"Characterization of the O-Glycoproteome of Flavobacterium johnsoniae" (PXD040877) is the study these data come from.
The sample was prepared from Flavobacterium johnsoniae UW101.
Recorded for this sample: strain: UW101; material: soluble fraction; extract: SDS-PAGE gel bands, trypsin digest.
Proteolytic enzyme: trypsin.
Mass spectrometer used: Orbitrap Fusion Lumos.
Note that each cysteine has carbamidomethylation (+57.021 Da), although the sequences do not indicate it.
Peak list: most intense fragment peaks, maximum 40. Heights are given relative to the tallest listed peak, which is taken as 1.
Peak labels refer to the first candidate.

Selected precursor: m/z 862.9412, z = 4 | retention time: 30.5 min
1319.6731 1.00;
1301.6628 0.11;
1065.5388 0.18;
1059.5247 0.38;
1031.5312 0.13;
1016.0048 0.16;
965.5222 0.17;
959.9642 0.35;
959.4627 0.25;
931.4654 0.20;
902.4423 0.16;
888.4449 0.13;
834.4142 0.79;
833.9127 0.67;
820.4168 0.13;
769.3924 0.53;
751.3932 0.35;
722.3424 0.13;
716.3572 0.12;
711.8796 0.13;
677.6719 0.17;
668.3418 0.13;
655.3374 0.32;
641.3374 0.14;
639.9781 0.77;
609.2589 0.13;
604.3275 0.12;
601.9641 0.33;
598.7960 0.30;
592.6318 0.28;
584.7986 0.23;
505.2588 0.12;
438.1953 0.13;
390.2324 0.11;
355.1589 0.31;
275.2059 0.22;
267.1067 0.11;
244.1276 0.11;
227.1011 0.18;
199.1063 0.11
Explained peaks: 1319.6731 [y11]; 834.4142 [b14 2+ isotope]; 639.9781 [b16 3+]; 833.9127 [b14 2+]; 769.3924 [b13 2+]; 1059.5247 [b9]; 751.3932 [y6]; 959.9642 [b16 2+ isotope]; 601.9641 [b15 3+]; 655.3374 [b11 2+]; 355.1589 [int PEQ]; 598.7960 [b10 2+]; 959.4627 [b16 2+]; 275.2059 [y2]; 931.4654 [b8]; 227.1011 [int PE]; 1065.5388 [b18 2+]; 965.5222 [y8]; 677.6719 [b17 3+]; 902.4423 [b15 2+]; 1016.0048 [b17 2+]; 1031.5312 [a9]; 711.8796 [b12 2+]; 505.2588 [y4]; 604.3275 [y5]; 716.3572 [int PEQTLF]; 199.1063 [int PE-CO]; 1301.6628 [y11-H2O]; 267.1067 [int EH]; 390.2324 [y3]; 244.1276 [y4-H2O 2+]
Ranking:
1. RKPNANSYQHLIDEHNLVPEQTLFVDDKK: 99%
Modified residues: none | Chemical formula: C152H238N44O48 | Mass error: -5.2 ppm | Order not shown by the fragments: R1-Y8, P19-Q21, T22-L23